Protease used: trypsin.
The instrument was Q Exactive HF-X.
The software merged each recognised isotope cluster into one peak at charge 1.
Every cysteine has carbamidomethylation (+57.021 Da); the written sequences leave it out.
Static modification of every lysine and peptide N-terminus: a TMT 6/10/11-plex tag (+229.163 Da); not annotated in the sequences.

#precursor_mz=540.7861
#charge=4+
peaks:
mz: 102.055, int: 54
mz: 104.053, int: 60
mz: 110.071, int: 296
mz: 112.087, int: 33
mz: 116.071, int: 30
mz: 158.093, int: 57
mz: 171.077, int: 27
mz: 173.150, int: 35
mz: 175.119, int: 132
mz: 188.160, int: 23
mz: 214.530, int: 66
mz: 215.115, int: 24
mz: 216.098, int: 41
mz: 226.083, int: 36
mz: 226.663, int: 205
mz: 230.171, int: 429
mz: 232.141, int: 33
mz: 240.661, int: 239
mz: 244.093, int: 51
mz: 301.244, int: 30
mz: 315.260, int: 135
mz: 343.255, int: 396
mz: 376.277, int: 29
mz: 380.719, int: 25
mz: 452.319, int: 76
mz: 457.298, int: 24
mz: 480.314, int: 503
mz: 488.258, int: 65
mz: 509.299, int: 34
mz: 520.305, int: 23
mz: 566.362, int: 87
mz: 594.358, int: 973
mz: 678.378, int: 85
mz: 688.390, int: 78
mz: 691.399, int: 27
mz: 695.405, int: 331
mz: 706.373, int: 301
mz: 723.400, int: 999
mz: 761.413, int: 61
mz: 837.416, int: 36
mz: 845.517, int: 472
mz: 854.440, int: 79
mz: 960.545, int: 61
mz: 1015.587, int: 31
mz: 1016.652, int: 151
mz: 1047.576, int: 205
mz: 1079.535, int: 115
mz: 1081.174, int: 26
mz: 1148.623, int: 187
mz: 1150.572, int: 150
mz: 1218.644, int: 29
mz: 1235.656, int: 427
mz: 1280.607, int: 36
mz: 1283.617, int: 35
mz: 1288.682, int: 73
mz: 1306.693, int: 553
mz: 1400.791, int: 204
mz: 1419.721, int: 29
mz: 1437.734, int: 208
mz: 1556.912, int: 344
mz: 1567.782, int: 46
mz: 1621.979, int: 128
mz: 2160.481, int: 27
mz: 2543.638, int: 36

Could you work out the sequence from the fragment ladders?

Neutral mass 2159.115 Da (precursor m/z 540.7861, 4+).

From the C-terminus, the y series, with water plus one proton (19.018) as its origin:
y1 175.119: +156.101 = R
y2 232.141: +57.022 = G
y? 488.258: +256.117 = perhaps Q + Q
y? 845.517: +357.259 = K(+229.16)
y? 960.545: +115.028 = D
y? 1047.576: +87.031 = S
y? 1148.623: +101.047 = T
y? 1235.656: +87.033 = S
y? 1306.693: +71.037 = A
y? 1437.734: +131.041 = M
Gap between the last y ion and the whole peptide (MH+): 722.39 = a stretch of undetermined residues

b series, read from the N-terminus, starting from a proton (1.007):
b1 343.255: +342.248 = L/I with the terminal +229.16
b2 480.314: +137.059 = H
b3 594.358: +114.044 = N
b4 723.400: +129.042 = E
b5 854.440: +131.040 = M

So far the sequence reads LHNEMASTSDK[256.117 Da]GR, with masses in place of the unread parts. Each L may be isoleucine.

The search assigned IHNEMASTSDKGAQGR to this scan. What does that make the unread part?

GAQ weighs 256.117, for the gap of 256.117.
Calculated mass 2159.116 Da; observed 2159.115 Da.

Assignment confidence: 99%
Annotation: 102.06 -> imm E; 104.05 -> imm M; 110.07 -> imm H; 112.09 -> imm R-NH3; 158.09 -> y1-NH3; 175.12 -> y1; 215.12 -> y2-NH3; 216.10 -> NE-CO internal; 226.08 -> NE-H2O internal; 230.17 -> intact tag; 232.14 -> y2; 240.66 -> b2²⁺; 244.09 -> NE internal; 315.26 -> a1; 343.26 -> b1; 452.32 -> a2; 480.31 -> b2; 488.26 -> y5; 566.36 -> a3; 594.36 -> b3; 695.41 -> a4; 706.37 -> b4-NH3; 723.40 -> b4; 837.42 -> b5-NH3; 845.52 -> y6; 854.44 -> b5; 960.55 -> y7; 1047.58 -> y8; 1148.62 -> y9; 1235.66 -> y10; 1288.68 -> y11-H2O; 1306.69 -> y11; 1419.72 -> y12-H2O; 1437.73 -> y12